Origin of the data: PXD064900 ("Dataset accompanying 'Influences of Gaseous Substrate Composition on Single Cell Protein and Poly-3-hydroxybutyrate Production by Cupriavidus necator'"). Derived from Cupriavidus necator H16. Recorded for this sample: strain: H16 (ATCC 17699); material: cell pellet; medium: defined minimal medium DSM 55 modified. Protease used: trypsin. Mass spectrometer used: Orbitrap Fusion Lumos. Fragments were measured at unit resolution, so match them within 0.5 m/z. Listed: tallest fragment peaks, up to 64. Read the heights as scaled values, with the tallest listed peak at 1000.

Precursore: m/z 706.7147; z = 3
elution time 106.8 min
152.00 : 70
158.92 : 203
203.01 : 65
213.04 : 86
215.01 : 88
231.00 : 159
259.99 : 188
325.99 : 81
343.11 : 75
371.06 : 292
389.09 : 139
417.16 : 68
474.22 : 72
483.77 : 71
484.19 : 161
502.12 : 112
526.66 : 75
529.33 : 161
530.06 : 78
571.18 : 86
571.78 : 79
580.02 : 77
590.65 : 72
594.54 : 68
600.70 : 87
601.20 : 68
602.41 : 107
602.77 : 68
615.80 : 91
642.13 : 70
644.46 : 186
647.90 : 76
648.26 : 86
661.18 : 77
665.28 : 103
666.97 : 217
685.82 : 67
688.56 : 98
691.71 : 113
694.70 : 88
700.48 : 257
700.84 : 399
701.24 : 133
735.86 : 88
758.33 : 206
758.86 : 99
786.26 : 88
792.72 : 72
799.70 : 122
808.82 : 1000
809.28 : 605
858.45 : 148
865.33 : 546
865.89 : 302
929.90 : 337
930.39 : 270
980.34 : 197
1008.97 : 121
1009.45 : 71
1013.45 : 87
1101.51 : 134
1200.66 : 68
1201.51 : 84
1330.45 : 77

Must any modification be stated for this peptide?
None.

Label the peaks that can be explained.
152.00	y2^2
529.33	y4
644.46	y5
858.45	y7
1101.51	y9
1200.66	y10
600.70	y10^2
665.28	y11^2
758.33	y13^2
808.82	y14^2
865.33	y15^2
929.90	y16^2
980.34	y17^2
1008.97	y18^2
158.92	b2
259.99	b3
389.09	b4
502.12	b5
371.06	b4-18
484.19	b5-18
786.26	b15-18^2
474.22	a5

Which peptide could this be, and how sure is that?
TGTEITDAEVDKTIDILRK
Certainty: confident